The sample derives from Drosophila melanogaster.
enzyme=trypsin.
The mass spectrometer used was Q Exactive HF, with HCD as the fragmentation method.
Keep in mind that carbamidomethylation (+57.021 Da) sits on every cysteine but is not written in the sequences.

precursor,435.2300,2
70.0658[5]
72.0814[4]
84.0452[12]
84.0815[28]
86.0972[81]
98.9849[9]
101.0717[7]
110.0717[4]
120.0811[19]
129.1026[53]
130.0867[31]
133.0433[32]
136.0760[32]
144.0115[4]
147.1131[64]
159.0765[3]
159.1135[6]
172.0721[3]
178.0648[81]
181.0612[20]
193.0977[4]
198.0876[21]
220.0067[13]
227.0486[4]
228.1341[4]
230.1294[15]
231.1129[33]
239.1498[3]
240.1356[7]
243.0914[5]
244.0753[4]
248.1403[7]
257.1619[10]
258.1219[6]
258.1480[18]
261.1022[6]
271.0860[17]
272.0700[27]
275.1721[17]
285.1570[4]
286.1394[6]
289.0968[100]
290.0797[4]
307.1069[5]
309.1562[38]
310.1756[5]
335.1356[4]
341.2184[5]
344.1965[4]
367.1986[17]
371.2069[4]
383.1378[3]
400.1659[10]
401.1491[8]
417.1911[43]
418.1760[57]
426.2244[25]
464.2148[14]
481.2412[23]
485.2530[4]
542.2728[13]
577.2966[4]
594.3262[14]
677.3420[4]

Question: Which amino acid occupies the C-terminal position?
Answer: Lysine (K).

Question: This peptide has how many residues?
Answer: It has 7 residues.

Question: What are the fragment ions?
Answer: y1 +K (147.11); y2 +Y (310.18); y3 +G (367.20); y4 +N (481.24); y5 +L (594.33); y1-H2O (129.10); y1-NH3 (130.09); y4-NH3 (464.21); y5-NH3 (577.30); b2-H2O (258.12); b4-H2O (485.25); b5-H2O (542.27); a1 (101.07); a2 (248.14); p-H2O 2+ (426.22); LNG internal (285.16); NGY internal (335.14); Q-NH3 immonium (84.05); K-NH3 immonium (84.08); L/I immonium (86.10); F immonium (120.08); Y immonium (136.08)

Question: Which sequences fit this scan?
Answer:
- QFLNGYK (0.99)

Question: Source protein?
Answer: Receptor expression-enhancing protein (CG8331-RD, F0JAH0), residues 30 to 36 (not unique: other genes encoding it, 1).

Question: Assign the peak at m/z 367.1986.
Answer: The signal at m/z 367.1986 corresponds to y3, namely the last 3 residues (GYK), charge 1+.